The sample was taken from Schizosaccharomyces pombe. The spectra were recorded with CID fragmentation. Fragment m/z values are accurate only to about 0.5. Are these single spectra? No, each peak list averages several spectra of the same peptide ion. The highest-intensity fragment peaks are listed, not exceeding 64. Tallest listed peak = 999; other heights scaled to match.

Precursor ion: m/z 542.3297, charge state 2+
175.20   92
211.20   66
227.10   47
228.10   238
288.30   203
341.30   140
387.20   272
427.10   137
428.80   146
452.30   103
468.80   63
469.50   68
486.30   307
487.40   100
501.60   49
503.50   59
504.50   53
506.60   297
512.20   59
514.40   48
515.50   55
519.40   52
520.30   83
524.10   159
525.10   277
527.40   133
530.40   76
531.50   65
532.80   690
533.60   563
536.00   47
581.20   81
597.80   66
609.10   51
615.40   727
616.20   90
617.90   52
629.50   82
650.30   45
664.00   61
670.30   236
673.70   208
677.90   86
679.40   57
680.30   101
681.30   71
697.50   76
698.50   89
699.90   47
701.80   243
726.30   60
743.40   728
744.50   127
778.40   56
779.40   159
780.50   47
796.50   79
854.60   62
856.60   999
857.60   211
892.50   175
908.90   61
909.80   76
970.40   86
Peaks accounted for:
175.20 → y1
288.30 → y2
387.20 → y3
486.30 → y4
615.40 → y5
743.40 → y6
856.60 → y7
428.80 → y7++
228.10 → b2
341.30 → b3
697.50 → b6
796.50 → b7
211.20 → b2-NH3
452.30 → b4-NH3
581.20 → b5-NH3
679.40 → b6-H2O
680.30 → b6-NH3
778.40 → b7-H2O
779.40 → b7-NH3
892.50 → b8-NH3
487.40 → y4 iso1
744.50 → y6 iso1
780.50 → b7-NH3 iso1
857.60 → y7 iso1
Best hit: LNLQEVVLR - 99%
PTMs: none | Formula: C48H86N14O14 | Bonds covered: 7 of 8 | Source protein: Uncharacterized helicase C15C4.05 (SPBC15C4.05, O60114) | Protein positions: 1051-1059 | Taxon: Schizosaccharomyces pombe | Order not fixed by the main ion series: L1-N2